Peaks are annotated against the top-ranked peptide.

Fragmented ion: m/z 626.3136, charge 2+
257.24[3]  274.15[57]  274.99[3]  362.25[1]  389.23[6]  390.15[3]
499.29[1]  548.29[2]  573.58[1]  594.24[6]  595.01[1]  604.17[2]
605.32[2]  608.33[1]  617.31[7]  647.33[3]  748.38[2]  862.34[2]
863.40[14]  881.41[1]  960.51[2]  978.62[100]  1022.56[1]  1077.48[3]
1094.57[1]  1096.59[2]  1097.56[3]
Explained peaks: 274.15 -> y_2 +VR | 389.23 -> y_3 +D | 862.34 -> y_8 | 390.15 -> b_1 +[TMT6plex]-C[Carbamidomethyl] | 548.29 -> b_3 +GT | 647.33 -> b_4 +V | 748.38 -> b_5 +T | 863.40 -> b_6 +D | 978.62 -> b_7 +D | 1077.48 -> b_8 +V | 257.24 -> y_2-NH3 | 617.31 -> precursor-H2O^2+
Possible peptides:
1. [TMT6plex]-C[Carbamidomethyl]GTVTDDVR (99%)
Modified residues: a TMT 6/10/11-plex tag on the N-terminus and carbamidomethylation on C1; Formula: C47[13C]4H87N14[15N]O19S; Precursor mass error: -0.1 ppm; Matched intensity: 87%; Cleavages seen: 7 of 8; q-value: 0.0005; Source protein: 60S ribosomal protein L18-2 (PAPYR_6502, A0ABQ8UIS3); Location: 159-167; Organism: Paratrimastix pyriformis; Cleavage: one end was not made by the enzyme

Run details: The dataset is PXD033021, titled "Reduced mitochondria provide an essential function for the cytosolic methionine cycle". The material is from Paratrimastix pyriformis. Sample conditions: material: cells; tmt channels: differential centrifugation subcellular fractions (LOPIT). The digesting enzyme was trypsin. Acquisition details: instrument Orbitrap Fusion, fragmentation CID. Fragment masses are of low resolution, good to about 0.5 m/z.